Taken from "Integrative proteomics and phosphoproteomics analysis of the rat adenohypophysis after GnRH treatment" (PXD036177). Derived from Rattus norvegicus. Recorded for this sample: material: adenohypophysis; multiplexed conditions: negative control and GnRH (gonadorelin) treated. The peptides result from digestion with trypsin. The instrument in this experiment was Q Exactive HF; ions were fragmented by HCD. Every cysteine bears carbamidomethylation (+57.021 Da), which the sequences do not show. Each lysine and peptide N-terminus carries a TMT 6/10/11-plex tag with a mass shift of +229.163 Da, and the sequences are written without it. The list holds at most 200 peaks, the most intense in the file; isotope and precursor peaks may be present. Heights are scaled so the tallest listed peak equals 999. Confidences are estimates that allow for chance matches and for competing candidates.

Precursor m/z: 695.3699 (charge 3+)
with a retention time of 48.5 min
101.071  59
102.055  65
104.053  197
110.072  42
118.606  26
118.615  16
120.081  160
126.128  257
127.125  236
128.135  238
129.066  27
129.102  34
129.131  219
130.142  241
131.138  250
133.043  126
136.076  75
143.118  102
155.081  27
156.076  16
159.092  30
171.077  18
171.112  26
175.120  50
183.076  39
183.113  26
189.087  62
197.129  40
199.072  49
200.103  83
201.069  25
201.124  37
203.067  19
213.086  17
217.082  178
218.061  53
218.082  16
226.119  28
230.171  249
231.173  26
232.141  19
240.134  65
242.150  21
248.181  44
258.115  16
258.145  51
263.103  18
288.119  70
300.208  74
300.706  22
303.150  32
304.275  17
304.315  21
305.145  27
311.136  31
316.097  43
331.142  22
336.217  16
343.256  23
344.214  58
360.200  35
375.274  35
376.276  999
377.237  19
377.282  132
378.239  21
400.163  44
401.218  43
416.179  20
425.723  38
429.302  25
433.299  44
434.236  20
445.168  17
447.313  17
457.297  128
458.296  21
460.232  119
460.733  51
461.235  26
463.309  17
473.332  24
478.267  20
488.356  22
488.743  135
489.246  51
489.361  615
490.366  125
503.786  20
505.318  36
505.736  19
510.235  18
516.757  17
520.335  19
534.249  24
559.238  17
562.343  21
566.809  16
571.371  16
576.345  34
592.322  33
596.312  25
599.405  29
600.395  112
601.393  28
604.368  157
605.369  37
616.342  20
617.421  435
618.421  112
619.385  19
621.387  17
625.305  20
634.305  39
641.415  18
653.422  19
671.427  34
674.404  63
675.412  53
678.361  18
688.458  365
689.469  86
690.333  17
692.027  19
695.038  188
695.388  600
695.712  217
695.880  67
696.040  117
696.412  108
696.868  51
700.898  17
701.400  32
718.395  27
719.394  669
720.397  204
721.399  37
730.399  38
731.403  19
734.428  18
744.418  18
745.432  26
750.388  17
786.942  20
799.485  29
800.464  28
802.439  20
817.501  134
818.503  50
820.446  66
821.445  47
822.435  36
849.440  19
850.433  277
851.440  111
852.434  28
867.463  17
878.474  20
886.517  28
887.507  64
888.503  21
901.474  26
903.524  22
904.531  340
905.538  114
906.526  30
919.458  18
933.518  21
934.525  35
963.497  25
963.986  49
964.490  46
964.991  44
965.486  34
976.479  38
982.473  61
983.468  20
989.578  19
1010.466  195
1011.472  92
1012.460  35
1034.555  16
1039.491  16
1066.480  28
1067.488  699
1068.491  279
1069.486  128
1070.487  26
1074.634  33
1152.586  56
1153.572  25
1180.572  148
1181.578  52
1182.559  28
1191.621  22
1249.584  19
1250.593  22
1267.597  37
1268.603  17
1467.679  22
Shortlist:
* NLFDMCGISEAQLK: 99%
Mods: only the fixed ones
Formula: C85[13C]8H152N20[15N]2O27S2
Precursor mass error: +1.5 ppm
Matched intensity: 68%
Bonds covered: 13 of 13
Ion assignments:
376.276,y1
1067.488,b7
719.394,b4
489.361,y2
617.421,y3
688.458,y4
904.531,y6
1068.491,b7+i
850.433,b5
126.128,tag reporter
131.138,tag reporter
230.171,tag ion
130.142,tag reporter
128.135,tag reporter
127.125,tag reporter
129.131,tag reporter
720.397,b4+i
104.053,imm. M
1010.466,b6
217.082,internal SE
120.081,imm. F
604.368,b3
1180.572,b8
817.501,y5
377.282,y1+i
1069.486,b7+2i
457.297,b2
133.043,imm. C(cam)
490.366,y2+i
905.538,y6+i
600.395,y3-NH3
618.421,y3+i
851.440,b5+i
143.118,internal GI-CO
1011.472,b6+i
200.103,internal AQ
288.119,internal SEA
102.055,imm. E
240.134,internal GIS-H2O
887.507,y6-NH3
189.087,internal SE-CO
982.473,a6
101.071,imm. Q
344.214,b1
218.061,internal CG
1181.578,b8+i
258.145,internal GIS
818.503,y5+i
199.072,internal SE-H2O
1267.597,b9
605.369,b3+i
721.399,b4+2i
201.124,internal IS
822.435,a5
671.427,y4-NH3
1074.634,y8
599.405,y3-H2O
799.485,y5-H2O
886.517,y6-H2O
601.393,y3-NH3+i
231.173,tag ion+i
1070.487,b7+3i
171.112,internal GI
183.113,internal IS-H2O
429.302,a2
1250.593,b9-H2O+i
331.142,internal CGI
1467.679,b11
242.150,internal QL
888.503,y6-NH3+i
416.179,internal SEAQ
983.468,a6+i
1249.584,b9-H2O
263.103,internal FD
1268.603,b9+i
1039.491,a7
336.217,y4-NH3^2